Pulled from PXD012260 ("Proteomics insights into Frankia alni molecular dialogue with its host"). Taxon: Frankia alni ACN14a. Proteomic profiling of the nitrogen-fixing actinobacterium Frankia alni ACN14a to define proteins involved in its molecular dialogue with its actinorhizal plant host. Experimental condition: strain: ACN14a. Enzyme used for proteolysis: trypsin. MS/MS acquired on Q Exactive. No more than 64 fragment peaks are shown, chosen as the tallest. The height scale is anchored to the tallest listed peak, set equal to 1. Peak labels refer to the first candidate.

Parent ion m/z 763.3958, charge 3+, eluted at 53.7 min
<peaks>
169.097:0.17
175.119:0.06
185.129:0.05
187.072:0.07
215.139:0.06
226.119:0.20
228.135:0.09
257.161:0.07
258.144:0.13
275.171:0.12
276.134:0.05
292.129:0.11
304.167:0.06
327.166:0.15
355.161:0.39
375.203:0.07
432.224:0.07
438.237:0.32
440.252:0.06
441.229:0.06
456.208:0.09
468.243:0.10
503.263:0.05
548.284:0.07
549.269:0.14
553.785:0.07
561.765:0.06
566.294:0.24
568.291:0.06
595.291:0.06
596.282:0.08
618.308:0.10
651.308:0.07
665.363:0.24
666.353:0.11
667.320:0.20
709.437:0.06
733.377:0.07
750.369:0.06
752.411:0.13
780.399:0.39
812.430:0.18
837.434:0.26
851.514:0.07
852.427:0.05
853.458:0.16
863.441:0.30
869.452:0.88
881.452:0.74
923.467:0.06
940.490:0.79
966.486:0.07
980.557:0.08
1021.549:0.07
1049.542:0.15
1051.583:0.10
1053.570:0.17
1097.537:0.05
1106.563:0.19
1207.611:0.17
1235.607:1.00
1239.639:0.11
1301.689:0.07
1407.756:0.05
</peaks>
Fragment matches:
  169.097 PA internal
  185.129 AI internal
  187.072 GE internal
  215.139 IT internal
  226.119 PAG internal
  228.135 VQ internal
  257.161 y2-H2O
  258.144 y2-NH3
  275.171 y2
  276.134 AGF internal
  292.129 QY internal
  304.167 GFV internal
  327.166 TPAG internal
  355.161 PAGE internal
  375.203 FVQ internal
  432.224 b7-H2O^2
  438.237 y3
  441.229 b7^2
  468.243 PAGEI internal
  548.284 y4-H2O
  549.269 y4-NH3
  553.785 b10^2
  566.294 y4
  568.291 a4
  596.282 b4
  618.308 b11^2
  665.363 y5
  667.320 b5
  752.411 a6
  780.399 b6
  812.430 y6
  852.427 y7-NH3
  853.458 a7
  863.441 b7-H2O
  869.452 y7
  881.452 b7
  923.467 y8-NH3
  940.490 y8
  1021.549 a9
  1049.542 b9
  1053.570 y9
  1106.563 b10
  1207.611 a11
  1235.607 b11
  1239.639 y11
Ranking:
1. FRYEAITPAGEIAGFVQYQK [confident]
Modifications: none; Formula: C107H158N26O30; Error: +0.8 ppm; Intensity explained: 86%; Backbone bonds with an ion: 14 of 19; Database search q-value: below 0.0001; Source protein: N-acetyltransferase domain-containing protein (FRAAL0707, Q0RSS9); Location: 260-279; Neutral mass: 2287.166 Da